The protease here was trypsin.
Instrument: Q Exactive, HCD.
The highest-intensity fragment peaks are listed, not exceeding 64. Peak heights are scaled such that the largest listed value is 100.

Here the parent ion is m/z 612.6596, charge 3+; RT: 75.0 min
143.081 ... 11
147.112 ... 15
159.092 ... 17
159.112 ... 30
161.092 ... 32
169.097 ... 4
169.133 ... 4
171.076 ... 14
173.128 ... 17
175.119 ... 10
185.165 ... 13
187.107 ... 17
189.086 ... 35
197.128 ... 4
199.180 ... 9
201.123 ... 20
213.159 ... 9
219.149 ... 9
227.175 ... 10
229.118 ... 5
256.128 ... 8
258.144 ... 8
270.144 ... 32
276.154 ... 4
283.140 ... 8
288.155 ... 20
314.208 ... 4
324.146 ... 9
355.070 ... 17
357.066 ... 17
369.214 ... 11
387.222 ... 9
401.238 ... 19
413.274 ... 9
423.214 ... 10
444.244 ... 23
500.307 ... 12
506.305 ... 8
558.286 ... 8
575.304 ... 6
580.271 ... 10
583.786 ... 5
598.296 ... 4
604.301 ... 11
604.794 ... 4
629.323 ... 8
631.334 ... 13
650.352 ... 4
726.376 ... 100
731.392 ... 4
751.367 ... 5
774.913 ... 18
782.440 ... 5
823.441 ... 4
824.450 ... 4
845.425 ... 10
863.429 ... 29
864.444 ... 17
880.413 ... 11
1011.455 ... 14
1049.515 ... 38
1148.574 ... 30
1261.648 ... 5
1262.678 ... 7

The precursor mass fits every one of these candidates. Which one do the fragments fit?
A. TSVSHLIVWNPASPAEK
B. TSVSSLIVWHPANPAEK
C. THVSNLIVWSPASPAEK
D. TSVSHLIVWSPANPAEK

B, peptide TSVSSLIVWHPANPAEK. Ion matches (b and y): 9 for A, 18 for B, 4 for C and 12 for D.

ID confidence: very high
Interpreted peaks: 147.112: y1, 159.092: imm W, 159.112: internal SV-CO, 161.092: a2, 169.097: internal PA, 171.076: b2-H2O, 173.128: internal SL-CO, 185.165: internal IV-CO, 187.107: internal SV, 189.086: b2, 199.180: internal LI-CO, 201.123: internal SL, 213.159: internal IV, 227.175: internal LI, 258.144: y2-H2O, 270.144: b3-H2O, 276.154: y2, 283.140: internal PAN, 288.155: b3, 314.208: internal SLI, 324.146: internal WH, 387.222: internal VSSL, 401.238: internal SSLI, 413.274: internal SLIV, 423.214: y8-H2O++, 444.244: y4, 558.286: y5, 575.304: b6, 580.271: internal PANPAE, 629.323: y6, 631.334: y11++, 726.376: y7, 731.392: y13++, 774.913: y14++, 824.450: y15++, 845.425: b16++, 863.429: y8, 1049.515: y9, 1148.574: y10, 1261.648: y11